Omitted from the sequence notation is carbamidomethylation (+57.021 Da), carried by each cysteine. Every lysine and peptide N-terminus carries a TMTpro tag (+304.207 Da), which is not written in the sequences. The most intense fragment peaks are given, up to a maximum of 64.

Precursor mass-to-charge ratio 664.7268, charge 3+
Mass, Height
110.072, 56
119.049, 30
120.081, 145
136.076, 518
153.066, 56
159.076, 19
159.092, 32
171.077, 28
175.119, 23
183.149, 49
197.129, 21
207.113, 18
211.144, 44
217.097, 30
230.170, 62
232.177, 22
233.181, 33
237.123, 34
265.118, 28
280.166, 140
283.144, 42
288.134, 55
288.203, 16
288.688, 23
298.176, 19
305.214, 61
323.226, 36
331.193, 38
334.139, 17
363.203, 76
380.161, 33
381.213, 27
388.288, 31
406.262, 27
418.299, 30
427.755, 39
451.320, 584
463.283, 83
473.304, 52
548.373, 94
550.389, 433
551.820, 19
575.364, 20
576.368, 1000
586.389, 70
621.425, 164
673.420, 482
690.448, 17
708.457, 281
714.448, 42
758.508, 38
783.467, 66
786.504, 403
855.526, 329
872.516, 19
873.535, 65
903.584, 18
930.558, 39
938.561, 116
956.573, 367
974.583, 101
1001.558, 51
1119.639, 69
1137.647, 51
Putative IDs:
- TGLPLSTYFSAVK, confident, 99%
PTMs: only the fixed ones
Formula: C81[13C]14H152N16[15N]4O25
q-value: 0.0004
Source protein: glycerol kinase (GK, A0A9F5MTR4)
Residues: 140-152
Residues the ladder does not order: none
Identified fragments:
mz,ion
576.368,b3
451.320,y1
136.076,immonium Y
673.420,b4
550.389,y2
786.504,b5
956.573,b7-H2O
855.526,y5
708.457,y4
621.425,y3
120.081,immonium F
280.166,internal PLS-H2O
974.583,b7
548.373,a3
463.283,b2
1119.639,y7
873.535,b6
305.214,whole tag
1001.558,y6-NH3
1137.647,b8
183.149,internal LP-CO
211.144,internal LP
758.508,a5
237.123,internal TY-CO
265.118,internal TY
406.262,b1
159.076,internal SA
298.176,internal PLS
690.448,y4-H2O

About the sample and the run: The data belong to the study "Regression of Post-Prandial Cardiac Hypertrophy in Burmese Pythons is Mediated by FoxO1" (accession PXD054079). The material is from Python bivittatus. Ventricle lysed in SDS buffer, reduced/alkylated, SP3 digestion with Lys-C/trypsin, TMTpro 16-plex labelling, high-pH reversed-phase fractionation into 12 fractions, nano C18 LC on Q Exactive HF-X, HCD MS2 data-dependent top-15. The proteins had been digested by trypsin. Tandem mass spectra were obtained on Q Exactive HF-X. Note that fragments of known charge are reported as if singly charged.